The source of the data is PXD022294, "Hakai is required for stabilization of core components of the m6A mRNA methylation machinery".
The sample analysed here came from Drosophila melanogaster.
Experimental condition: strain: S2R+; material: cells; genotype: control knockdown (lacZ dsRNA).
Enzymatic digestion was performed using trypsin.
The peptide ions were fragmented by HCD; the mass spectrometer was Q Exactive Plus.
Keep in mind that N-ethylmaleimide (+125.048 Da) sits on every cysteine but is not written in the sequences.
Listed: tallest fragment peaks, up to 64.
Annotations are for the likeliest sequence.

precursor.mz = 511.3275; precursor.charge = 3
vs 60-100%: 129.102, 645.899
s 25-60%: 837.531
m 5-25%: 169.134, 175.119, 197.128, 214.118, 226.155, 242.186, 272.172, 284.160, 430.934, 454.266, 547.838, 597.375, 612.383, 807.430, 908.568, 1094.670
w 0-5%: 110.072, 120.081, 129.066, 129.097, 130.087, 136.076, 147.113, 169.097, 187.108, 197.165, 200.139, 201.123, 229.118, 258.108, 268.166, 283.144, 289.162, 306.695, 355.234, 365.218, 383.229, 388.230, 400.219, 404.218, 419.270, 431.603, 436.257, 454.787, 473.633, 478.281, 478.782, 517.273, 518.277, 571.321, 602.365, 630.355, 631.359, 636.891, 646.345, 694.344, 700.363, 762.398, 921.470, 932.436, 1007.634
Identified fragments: [(175.119, "y1 +R"), (612.383, "y5"), (306.695, "y5(2+)"), (837.531, "y7 +PK"), (419.270, "y7(2+)"), (908.568, "y8 +A"), (454.787, "y8(2+)"), (1007.634, "y9 +V"), (1094.670, "y10 +S"), (547.838, "y10(2+)"), (597.375, "y11(2+) +V"), (645.899, "y12(2+) +P"), (430.934, "y12(3+)"), (473.633, "y13(3+) +K"), (242.186, "b2 +IK"), (636.891, "y12-H2O(2+)"), (169.097, "int(AP)"), (169.134, "int(PV-CO)"), (187.108, "int(VS)"), (197.128, "int(PV)"), (226.155, "int(KP)"), (268.166, "int(VAP)"), (284.160, "int(PVS)"), (383.229, "int(PVSV)"), (454.266, "int(PVSVA)")]
Plausible peptides:
1. IKPVSVAPKPLVQR, 0.99
Modifications: none
Calculated mass: 1530.9610 Da
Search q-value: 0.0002
Protein match: Karst, isoform E (kst, A8JNJ6)
Location: 973-986
Organism: Drosophila melanogaster
Precursor neutral mass: 1530.961 Da